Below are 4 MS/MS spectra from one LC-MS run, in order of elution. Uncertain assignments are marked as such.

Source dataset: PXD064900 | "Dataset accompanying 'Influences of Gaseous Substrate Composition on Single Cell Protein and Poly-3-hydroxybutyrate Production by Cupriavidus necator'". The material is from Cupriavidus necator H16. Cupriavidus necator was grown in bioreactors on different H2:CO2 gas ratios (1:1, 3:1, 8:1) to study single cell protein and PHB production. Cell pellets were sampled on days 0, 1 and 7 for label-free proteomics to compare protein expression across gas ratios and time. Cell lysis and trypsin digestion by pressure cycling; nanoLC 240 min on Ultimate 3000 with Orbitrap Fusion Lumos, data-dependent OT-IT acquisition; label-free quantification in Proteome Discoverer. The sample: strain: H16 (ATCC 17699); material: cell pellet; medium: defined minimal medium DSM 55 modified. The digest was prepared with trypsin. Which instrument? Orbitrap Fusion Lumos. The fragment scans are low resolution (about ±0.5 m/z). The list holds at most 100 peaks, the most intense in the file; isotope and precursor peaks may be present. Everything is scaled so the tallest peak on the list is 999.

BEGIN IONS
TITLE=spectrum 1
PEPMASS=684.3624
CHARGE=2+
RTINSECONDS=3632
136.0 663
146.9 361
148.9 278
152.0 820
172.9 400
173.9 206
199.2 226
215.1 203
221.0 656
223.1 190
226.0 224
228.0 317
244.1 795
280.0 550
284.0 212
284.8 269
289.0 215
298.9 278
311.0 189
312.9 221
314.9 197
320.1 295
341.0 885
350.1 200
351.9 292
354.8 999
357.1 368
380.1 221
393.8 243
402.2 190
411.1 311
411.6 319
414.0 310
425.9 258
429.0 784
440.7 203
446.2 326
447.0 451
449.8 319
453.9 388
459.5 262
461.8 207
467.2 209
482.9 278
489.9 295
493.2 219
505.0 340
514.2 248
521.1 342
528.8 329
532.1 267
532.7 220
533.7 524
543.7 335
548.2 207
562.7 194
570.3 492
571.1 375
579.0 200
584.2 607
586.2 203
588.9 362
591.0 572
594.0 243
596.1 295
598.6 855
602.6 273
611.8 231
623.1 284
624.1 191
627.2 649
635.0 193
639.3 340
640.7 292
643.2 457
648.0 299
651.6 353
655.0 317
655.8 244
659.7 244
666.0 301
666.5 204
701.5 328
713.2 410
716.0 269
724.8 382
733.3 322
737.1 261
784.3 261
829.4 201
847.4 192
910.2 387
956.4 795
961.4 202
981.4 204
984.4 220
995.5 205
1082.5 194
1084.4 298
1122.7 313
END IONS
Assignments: 146.9 -> y1 +K | 244.1 -> y2 +P | 357.1 -> y3 +L | 586.2 -> y5 +QT | 784.3 -> y7 +PT | 956.4 -> y9 +GD | 1084.4 -> y10 +Q | 284.0 -> b3 +SPV | 584.2 -> b6 +QGD | 910.2 -> b9 +PTQ | 226.0 -> y2-H2O
Peptide call: SPVQGDPTQTLPK
Match confidence: 90%
Share of listed intensity explained: 13%
Order not shown by the fragments: S1-V3, G5-D6, P7-T8

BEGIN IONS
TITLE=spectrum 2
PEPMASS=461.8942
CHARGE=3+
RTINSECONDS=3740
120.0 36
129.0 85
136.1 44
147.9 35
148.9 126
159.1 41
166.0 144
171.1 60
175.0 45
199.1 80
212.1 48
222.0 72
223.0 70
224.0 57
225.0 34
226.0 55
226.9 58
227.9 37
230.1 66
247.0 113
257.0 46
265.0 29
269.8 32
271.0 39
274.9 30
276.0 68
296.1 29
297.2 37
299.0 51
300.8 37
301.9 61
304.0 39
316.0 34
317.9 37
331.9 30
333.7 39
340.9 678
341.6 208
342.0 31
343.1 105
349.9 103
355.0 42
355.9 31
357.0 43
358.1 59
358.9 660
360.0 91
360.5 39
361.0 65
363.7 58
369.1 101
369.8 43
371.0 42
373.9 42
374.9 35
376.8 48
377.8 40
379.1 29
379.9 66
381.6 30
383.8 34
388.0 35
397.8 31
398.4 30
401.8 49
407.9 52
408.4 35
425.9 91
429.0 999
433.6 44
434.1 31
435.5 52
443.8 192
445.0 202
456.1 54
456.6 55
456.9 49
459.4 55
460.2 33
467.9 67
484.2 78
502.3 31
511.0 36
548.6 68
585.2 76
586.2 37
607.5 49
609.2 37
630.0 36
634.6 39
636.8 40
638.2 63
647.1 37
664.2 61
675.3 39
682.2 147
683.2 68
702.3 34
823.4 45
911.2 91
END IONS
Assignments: 175.0 -> y1 +R | 369.1 -> y3 +GH | 484.2 -> y4 +D | 585.2 -> y5 +T | 682.2 -> y6 +P | 341.6 -> y6^2 | 911.2 -> y9 +GGD | 429.0 -> y12^3 +M[Oxidation]LL | 247.0 -> b2 +VM[Oxidation] | 702.3 -> b7 | 586.2 -> y5 M+1 | 683.2 -> y6 M+1
Peptide call: VM[Oxidation]LLGGDPTDGHR
Match confidence: 80%

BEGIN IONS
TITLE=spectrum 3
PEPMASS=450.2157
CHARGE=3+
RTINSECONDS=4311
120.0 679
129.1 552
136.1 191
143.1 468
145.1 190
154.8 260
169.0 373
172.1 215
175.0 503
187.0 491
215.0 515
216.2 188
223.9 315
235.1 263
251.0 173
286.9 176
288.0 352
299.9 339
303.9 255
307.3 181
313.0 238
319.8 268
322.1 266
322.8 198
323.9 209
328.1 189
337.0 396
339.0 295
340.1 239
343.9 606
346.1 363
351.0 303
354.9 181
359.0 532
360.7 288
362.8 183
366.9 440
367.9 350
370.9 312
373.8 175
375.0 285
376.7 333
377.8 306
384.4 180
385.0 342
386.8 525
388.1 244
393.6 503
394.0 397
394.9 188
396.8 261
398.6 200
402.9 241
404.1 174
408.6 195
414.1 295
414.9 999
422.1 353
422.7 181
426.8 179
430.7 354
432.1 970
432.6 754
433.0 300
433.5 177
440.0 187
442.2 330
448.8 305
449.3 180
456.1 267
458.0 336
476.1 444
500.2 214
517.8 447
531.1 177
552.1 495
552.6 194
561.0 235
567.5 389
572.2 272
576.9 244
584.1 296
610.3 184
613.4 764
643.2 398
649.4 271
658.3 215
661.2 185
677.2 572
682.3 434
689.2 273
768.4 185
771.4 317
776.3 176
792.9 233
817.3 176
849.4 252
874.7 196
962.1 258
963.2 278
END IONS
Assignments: none made
Peptide call: unidentified

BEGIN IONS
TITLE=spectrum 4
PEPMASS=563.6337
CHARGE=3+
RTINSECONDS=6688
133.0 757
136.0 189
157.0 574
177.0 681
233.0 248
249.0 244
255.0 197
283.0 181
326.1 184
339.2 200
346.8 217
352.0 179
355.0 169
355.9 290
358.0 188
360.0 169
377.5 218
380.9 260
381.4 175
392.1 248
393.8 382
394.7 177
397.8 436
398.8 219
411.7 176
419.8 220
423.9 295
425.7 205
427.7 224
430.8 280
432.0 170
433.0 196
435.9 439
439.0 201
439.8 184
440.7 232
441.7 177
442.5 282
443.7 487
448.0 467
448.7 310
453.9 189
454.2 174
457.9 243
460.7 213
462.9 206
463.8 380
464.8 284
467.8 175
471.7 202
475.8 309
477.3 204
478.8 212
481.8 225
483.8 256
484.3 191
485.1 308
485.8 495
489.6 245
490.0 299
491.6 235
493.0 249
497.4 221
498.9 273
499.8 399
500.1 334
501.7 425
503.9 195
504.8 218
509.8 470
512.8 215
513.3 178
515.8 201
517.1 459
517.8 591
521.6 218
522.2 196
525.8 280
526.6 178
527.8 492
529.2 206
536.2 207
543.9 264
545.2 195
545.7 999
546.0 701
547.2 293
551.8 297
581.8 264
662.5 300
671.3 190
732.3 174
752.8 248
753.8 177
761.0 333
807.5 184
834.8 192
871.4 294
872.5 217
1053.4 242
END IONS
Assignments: none made
Peptide call: no peptide assigned